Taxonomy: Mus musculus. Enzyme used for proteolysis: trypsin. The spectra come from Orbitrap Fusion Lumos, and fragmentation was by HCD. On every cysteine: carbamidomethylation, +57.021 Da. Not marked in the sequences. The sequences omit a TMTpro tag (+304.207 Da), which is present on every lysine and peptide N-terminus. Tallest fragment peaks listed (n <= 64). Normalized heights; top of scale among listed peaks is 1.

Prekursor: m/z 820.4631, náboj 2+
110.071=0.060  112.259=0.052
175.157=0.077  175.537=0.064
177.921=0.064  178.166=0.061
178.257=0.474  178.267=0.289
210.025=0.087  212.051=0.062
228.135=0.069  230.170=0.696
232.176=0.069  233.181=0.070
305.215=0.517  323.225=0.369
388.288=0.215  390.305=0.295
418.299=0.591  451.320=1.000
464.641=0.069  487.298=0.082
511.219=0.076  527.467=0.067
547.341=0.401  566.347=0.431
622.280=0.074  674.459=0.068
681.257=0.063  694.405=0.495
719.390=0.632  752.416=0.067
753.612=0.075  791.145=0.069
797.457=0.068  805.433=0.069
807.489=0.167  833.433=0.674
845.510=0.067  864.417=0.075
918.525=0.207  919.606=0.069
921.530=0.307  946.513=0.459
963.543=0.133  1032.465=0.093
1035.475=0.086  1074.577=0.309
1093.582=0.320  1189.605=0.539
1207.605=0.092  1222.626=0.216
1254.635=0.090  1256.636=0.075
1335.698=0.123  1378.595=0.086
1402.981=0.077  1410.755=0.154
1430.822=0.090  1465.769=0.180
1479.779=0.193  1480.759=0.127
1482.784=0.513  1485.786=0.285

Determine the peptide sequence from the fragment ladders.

The precursor, m/z 820.4631 with charge state 2+, has neutral mass 1638.912 Da.

y series | from C-terminus | start H2O + H+ (19.018):
y1 451.320: +432.302 = K(+304.21)
y2 566.347: +115.027 = D
y3 694.405: +128.058 = Q
y4 807.489: +113.084 = L/I
y5 921.530: +114.041 = N
y7 1093.582: +172.052 = maybe D + G; order not shown
y8 1222.626: +129.044 = E
Mass difference, last y ion to MH+: 417.29 = L/I with the terminal +304.21

b ladder as read from the N-terminus, with a proton (1.007) as the base:
b1 418.299: +417.292 = L/I with the terminal +304.21
b2 547.341: +129.042 = E
b4 719.390: +172.049 = maybe D + G; order not shown
b5 833.433: +114.043 = N
b6 946.513: +113.080 = L/I
b7 1074.577: +128.064 = Q
b8 1189.605: +115.028 = D
(MH+ - H2O) less the final b ion: 432.30 = K(+304.21)

Result: LE[172.049 Da]NLQDK, incomplete where a mass is shown. L is written for L/I.

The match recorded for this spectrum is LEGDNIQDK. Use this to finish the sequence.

172.049 = GD (calculated 172.048)
The peptide's calculated mass is 1638.907 Da.

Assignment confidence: 99%
Fragment ions:
228.135,int. NI
305.215,tag ion
390.305,a1
418.299,b1
451.320,y1
547.341,b2
566.347,y2
694.405,y3
719.390,b4
805.433,a5
807.489,y4
833.433,b5
918.525,a6
921.530,y5
946.513,b6
1074.577,b7
1093.582,y7
1189.605,b8
1222.626,y8